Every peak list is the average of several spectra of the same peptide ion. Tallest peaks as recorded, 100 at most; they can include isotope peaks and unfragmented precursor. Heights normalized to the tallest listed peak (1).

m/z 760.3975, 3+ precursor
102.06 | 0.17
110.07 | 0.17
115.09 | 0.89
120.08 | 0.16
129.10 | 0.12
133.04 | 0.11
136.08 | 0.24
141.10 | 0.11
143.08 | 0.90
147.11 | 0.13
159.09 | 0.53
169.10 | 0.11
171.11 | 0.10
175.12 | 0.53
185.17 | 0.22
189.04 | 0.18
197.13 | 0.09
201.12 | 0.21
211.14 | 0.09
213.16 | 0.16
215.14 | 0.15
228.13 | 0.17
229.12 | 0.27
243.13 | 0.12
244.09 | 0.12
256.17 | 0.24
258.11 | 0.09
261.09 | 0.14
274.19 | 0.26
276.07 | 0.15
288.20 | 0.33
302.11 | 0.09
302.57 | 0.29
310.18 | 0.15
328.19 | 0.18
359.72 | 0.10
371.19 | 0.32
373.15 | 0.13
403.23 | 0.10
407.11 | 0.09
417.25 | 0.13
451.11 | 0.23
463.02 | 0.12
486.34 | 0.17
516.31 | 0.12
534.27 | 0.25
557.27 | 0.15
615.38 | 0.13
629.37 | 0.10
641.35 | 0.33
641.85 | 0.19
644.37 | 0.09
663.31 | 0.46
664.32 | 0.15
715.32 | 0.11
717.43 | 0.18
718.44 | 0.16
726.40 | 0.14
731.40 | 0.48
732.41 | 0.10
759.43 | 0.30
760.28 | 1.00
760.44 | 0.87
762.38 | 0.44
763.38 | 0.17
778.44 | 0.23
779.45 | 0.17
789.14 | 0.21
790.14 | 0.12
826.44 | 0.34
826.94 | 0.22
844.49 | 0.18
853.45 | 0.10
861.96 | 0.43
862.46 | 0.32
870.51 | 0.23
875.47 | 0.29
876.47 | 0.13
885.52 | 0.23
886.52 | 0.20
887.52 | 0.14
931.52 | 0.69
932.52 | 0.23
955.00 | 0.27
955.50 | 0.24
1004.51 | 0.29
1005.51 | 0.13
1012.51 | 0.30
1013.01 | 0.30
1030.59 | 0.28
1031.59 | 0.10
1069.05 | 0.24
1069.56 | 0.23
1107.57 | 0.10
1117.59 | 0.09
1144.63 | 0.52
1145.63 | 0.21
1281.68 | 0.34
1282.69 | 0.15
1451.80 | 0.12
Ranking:
1. (carb)-VLDWAAEGLHNVSISQVELR: 99%
Intensity explained: 55%
Bond coverage: 17 of 19
Order not fixed by the main ion series: A6-E7, G8-L9
Peak assignments: 102.06 is E immonium | 110.07 is H immonium | 115.09 is a1 | 143.08 is b1 | 159.09 is W immonium | 171.11 is internal GL | 175.12 is y1 | 201.12 is internal SI | 215.14 is internal EL-CO | 228.13 is internal QV | 229.12 is internal LD | 243.13 is internal EL | 256.17 is b2 | 258.11 is internal AEG | 288.20 is y2 | 302.11 is internal DW | 371.19 is b3 | 373.15 is internal DWA | 417.25 is y3 | 516.31 is y4 | 557.27 is b4 | 641.35 is y11(2+) | 641.85 is y11(2+) 13C | 644.37 is y5 | 726.40 is y13(2+) | 731.40 is y6 | 732.41 is y6 13C | 826.44 is y15(2+) | 826.94 is y15(2+) 13C | 844.49 is y7 | 853.45 is y16-NH3(2+) | 861.96 is y16(2+) | 862.46 is y16(2+) 13C | 931.52 is y8 | 932.52 is y8 13C | 955.00 is y17(2+) | 955.50 is y17(2+) 13C | 1012.51 is y18(2+) | 1013.01 is y18(2+) 13C | 1030.59 is y9 | 1031.59 is y9 13C | 1069.05 is y19(2+) | 1069.56 is y19(2+) 13C | 1144.63 is y10 | 1145.63 is y10 13C | 1281.68 is y11 | 1282.69 is y11 13C | 1451.80 is y13

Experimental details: The specimen is from Escherichia coli. Fragmentation method: HCD.